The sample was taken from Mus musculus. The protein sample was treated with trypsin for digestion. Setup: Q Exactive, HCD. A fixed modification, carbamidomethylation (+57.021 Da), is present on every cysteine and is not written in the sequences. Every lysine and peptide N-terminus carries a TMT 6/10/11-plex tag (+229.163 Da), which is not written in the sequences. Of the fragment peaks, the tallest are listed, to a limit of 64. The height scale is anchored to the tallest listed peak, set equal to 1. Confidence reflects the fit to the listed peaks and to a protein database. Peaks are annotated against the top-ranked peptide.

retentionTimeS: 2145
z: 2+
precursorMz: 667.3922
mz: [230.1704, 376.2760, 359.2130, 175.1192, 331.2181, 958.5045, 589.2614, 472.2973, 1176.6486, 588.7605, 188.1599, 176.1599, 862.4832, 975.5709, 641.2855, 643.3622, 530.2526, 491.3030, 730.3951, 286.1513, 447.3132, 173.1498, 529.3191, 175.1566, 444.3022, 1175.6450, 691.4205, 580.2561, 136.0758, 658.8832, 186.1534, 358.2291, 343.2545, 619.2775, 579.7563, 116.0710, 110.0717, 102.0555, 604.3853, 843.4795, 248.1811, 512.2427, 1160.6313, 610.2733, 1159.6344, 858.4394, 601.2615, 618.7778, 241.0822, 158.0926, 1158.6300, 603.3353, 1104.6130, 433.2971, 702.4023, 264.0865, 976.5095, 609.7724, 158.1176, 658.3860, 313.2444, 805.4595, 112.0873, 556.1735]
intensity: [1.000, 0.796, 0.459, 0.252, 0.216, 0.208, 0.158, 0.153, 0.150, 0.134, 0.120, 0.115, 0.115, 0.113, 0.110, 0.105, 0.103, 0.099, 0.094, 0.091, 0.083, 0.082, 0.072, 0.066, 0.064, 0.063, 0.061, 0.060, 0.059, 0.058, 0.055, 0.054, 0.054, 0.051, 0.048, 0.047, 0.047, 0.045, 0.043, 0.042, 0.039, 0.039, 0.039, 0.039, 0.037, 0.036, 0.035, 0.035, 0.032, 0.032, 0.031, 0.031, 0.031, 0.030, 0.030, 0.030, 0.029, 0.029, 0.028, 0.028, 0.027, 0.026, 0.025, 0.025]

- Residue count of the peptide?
  8 amino acid residues.

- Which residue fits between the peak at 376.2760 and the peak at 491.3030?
  A residue mass of 115.0269, that of aspartate (D), matches the observed gap of 115.0270.

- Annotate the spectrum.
  y1 376.2760, y2 491.3030, y3 604.3853, y4 691.4205, y5 805.4595, y6 862.4832, y7 975.5709, b1 359.2130, b2 472.2973, b3 529.3191, b4 643.3622, b5 730.3951, b6 843.4795, b7 958.5045, a1 331.2181, a2 444.3022, a5 702.4023, precursor-H2O++ 658.3860, precursor-NH3++ 658.8832, imm. E 102.0555, intact tag 230.1704

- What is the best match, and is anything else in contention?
  ELGNSLDK (prob. 0.99)

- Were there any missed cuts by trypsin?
  No missed cleavages.

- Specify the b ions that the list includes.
  b1, b2, b3, b4, b5, b6 and b7.

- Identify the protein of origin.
  U4/U6 small nuclear ribonucleoprotein Prp31 (Prpf31, Q8CCF0), residues 141 to 148.

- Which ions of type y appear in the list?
  y1, y2, y3, y4, y5, y6 and y7.